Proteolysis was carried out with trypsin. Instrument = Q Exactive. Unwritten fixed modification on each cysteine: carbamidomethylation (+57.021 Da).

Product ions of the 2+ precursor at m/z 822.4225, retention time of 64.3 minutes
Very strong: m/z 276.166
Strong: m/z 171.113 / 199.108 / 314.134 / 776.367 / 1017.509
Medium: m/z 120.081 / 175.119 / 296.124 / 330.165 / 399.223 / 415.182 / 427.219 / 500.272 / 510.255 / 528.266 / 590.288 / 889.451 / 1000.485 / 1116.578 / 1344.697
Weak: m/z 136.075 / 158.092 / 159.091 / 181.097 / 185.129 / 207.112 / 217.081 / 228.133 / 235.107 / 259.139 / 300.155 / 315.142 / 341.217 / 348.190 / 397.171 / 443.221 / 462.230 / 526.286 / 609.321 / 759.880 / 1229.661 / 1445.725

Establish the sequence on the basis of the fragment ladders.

The 2+ precursor ion, m/z 822.4225, has neutral mass 1642.830 Da.

Reading from the C-terminal end, the y series starts at water plus a proton (19.018):
y1 175.119: +156.101 = R
y2 276.166: +101.047 = T
y 462.230: +186.064 = perhaps W, or A + D, or E + G (order unknown)
y 590.288: +128.058 = Q
y 776.367: +186.079 = W
y 889.451: +113.084 = L/I
y 1017.509: +128.058 = Q
y 1116.578: +99.069 = V
y 1229.661: +113.083 = L/I
y 1344.697: +115.036 = D
y 1445.725: +101.028 = T
From the final y ion to the full peptide (MH+): 198.11 = perhaps P + T (order unknown)

b-ion series, N-terminus onward, starting at 1.007 (a proton):
b2 199.108: +198.101 = perhaps P + T (order unknown)
b3 300.155: +101.047 = T
b4 415.182: +115.027 = D
b5 528.266: +113.084 = L/I

So far the sequence reads [198.101 Da]TDLVQLWQ[186.064 Da]TR, with masses in place of the unread parts. Leu and Ile weigh the same, so both are written L.

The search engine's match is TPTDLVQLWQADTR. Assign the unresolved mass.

198.101 Da is TP, whose residues add up to 198.100.
186.064 Da is AD, whose residues add up to 186.064.
Total: 1642.831 Da calculated, 1642.830 Da from the precursor.

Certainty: almost certain, 99%
Assigned peaks: 158.09 y1-NH3; 159.09 imm W; 171.11 a2; 175.12 y1; 181.10 b2-H2O; 199.11 b2; 217.08 internal TD; 228.13 internal VQ; 259.14 y2-NH3; 276.17 y2; 296.12 internal PTD-H2O; 300.16 b3; 314.13 internal PTD; 315.14 internal WQ; 330.17 internal TDL; 341.22 internal LVQ; 397.17 b4-H2O; 415.18 b4; 427.22 internal PTDL; 462.23 y4; 500.27 a5; 510.26 b5-H2O; 526.29 internal PTDLV; 528.27 b5; 590.29 y5; 609.32 b6-H2O; 776.37 y6; 889.45 y7; 1000.49 y8-NH3; 1017.51 y8; 1116.58 y9; 1229.66 y10; 1344.70 y11; 1445.73 y12